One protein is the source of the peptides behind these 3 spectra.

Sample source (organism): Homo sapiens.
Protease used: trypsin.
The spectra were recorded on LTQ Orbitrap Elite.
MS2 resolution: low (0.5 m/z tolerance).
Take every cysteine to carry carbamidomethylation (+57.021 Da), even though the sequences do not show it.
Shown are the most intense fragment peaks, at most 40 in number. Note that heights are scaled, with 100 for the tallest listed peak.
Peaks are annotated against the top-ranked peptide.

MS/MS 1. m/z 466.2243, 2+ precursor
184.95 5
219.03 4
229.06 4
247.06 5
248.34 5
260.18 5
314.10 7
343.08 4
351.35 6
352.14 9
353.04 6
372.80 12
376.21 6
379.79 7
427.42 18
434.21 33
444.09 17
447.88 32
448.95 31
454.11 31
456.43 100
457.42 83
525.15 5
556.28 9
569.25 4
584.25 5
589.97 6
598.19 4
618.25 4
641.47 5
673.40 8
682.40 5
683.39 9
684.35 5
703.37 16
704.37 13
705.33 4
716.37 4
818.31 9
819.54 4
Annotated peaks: 184.95: y1 | 229.06: b2 | 314.10: y2 | 352.14: y5++ | 376.21: b3 | 427.42: y3 | 556.28: y4 | 618.25: b5 | 703.37: y5 | 818.31: y6
Top candidate: LDM(+15.99)EIER(+10.01), confident

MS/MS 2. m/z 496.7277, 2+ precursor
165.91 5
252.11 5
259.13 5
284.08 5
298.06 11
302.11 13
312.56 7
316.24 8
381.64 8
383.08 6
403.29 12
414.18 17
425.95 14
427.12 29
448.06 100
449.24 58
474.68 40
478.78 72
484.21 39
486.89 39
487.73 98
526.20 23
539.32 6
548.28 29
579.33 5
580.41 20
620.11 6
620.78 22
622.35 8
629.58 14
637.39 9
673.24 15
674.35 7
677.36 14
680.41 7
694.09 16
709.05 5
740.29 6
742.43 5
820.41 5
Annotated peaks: 298.06: b3-H2O | 302.11: y2 | 316.24: b3 | 427.12: b4-H2O | 449.24: y3 | 487.73: prec-H2O++ | 526.20: b5-H2O | 548.28: y4 | 673.24: b6-H2O | 674.35: b6-H2O iso1 | 677.36: y5 | 820.41: b7-H2O
Top candidate: EGEEVM(+15.99)FK(+8.01), confident

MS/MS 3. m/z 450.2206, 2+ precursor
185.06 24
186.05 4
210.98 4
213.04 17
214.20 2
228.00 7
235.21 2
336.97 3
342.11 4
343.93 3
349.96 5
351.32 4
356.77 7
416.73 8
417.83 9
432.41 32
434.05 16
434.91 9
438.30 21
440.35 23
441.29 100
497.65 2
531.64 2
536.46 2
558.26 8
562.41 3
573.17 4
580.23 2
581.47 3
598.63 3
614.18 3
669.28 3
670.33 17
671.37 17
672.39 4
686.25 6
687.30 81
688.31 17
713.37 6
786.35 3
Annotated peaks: 185.06: y1 or a2 | 213.04: b2 | 342.11: b3 | 441.29: prec-H2O++ | 558.26: y4 | 669.28: y5-H2O | 670.33: y5-NH3 | 687.30: y5 | 688.31: y5 iso1 | 786.35: y6
Top candidate: LVEDEER(+10.01), confident

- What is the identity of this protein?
  Cytoplasmic dynein 1 heavy chain 1 (DYNC1H1, Q14204).